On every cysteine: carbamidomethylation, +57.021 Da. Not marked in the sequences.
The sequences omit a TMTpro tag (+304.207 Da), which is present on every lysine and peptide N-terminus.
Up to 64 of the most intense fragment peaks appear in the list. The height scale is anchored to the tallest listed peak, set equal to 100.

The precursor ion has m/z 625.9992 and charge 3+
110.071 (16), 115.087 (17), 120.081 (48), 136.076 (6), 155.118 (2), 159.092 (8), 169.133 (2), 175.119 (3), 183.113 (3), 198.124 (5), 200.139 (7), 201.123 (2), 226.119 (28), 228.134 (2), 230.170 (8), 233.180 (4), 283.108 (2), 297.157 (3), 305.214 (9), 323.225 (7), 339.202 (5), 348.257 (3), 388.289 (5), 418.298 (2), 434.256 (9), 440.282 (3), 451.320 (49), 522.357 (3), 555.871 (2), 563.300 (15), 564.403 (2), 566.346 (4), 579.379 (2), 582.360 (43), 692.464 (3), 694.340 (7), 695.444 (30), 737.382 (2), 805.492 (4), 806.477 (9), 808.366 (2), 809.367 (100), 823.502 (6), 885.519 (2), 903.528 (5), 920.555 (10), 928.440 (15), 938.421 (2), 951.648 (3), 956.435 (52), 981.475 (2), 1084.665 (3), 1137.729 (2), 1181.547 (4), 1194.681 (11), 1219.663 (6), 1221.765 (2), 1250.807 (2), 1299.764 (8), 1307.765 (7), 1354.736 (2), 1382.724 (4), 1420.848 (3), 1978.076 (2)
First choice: EEMDFPQLMK (confident)
Modified residues: only the fixed ones; Bonds covered: 9 of 9; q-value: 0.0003; Observed mass: 1874.976 Da; Residues the ladder does not order: none
Peak labels: 451.320 [y1] | 582.360 [y2] | 695.444 [y3] | 823.502 [y4] | 920.555 [y5] | 434.256 [b1] | 563.300 [b2] | 694.340 [b3] | 809.367 [b4] | 956.435 [b5] | 1181.547 [b7] | 805.492 [y4-H2O] | 806.477 [y4-NH3] | 903.528 [y5-NH3] | 938.421 [b5-H2O] | 928.440 [a5] | 198.124 [internal PQ-CO] | 226.119 [internal PQ] | 339.202 [internal PQL] | 120.081 [immonium F] | 305.214 [whole tag]

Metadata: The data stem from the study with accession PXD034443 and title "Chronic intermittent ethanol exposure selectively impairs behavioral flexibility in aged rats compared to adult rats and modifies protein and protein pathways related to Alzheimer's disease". Sample species: Rattus norvegicus. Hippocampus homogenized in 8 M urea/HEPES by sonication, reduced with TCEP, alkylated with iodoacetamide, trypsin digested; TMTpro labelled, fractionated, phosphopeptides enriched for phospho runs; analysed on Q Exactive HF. Conditions of this sample: material: hippocampus; time: young adult (8 weeks old at start); tmt mix: ethanol gavage and water gavage rats; fraction: 24. The digestion used trypsin. For these measurements the instrument was Q Exactive HF.